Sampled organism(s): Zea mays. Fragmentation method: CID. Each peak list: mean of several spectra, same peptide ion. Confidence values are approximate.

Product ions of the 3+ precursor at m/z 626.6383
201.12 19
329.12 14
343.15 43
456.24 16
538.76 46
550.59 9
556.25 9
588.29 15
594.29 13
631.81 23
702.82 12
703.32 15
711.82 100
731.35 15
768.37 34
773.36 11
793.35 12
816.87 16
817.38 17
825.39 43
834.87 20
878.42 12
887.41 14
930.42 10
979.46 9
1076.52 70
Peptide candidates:
* DLNIC[Carbamidomethyl]SVPTFHFYHK (0.99)
Formula: C87H124N22O23S
Share of listed intensity explained: 87%
Cleavages seen: 10 of 14
Order taken from the database: D1-L2, F12-K15
Marked peaks: 201.12 a2, 343.15 b3, 456.24 b4, 538.76 y8^2+, 550.59 y13^3+, 588.29 y9^2+, 594.29 y4, 631.81 y10^2+, 702.82 y11-18^2+, 703.32 y11-18^2+ 13C, 711.82 y11^2+, 731.35 y5, 768.37 y12^2+, 793.35 internal PTFHFY, 816.87 y13-17^2+, 817.38 y13-17^2+ 13C, 825.39 y13^2+, 878.42 y6, 979.46 y7, 1076.52 y8